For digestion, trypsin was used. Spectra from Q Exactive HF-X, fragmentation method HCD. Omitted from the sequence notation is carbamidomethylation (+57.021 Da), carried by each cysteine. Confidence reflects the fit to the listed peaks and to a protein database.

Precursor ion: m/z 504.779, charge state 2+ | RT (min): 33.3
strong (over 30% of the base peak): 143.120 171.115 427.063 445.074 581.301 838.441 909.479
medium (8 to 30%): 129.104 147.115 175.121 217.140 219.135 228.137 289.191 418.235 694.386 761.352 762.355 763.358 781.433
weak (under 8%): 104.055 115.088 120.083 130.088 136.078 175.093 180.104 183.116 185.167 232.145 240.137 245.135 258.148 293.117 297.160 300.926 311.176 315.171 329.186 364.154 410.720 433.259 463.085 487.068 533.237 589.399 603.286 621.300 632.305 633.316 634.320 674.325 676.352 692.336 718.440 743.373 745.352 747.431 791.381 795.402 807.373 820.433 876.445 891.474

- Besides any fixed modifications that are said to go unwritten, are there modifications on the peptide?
  No modification to report.

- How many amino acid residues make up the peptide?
  A total of 10 residues.

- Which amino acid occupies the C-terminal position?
  Lysine, i.e. K.

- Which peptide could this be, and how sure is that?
  VAGSIYEAAK
Est. probability: 99%

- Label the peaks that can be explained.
  y(1)-H2O: 129.104
y(1)-NH3: 130.088
imm(Y): 136.078
a(2): 143.120
y(1): 147.115
b(2): 171.115
b(3): 228.137
int. GSI-H2O: 240.137
int. GSI: 258.148
y(3): 289.191
int. YE: 293.117
b(4)-H2O: 297.160
b(4): 315.171
int. AGSI: 329.186
int. YEA: 364.154
y(8)-H2O 2+: 410.720
y(4): 418.235
y(5): 581.301
y(6): 694.386
y(8)-H2O: 820.433
y(8): 838.441
y(9)-H2O: 891.474
y(9): 909.479